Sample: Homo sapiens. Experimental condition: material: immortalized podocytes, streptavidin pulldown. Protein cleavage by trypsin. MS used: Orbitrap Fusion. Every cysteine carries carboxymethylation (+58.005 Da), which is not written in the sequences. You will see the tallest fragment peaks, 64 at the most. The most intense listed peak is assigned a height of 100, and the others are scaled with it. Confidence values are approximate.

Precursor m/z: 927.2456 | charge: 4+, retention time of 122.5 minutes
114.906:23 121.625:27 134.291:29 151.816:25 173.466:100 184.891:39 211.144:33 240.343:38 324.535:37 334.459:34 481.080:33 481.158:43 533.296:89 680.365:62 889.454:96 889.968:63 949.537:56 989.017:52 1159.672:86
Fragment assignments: 211.144 is int(PL), 533.296 is y5, 680.365 is y6, 889.454 is b17 2+, 949.537 is y9, 1159.672 is y11
Putative IDs:
1. KNQQLKEPEAAGPVGTEPTVETLEPLGVLFPSTTK | 0.60
Measured neutral mass: 3704.953 Da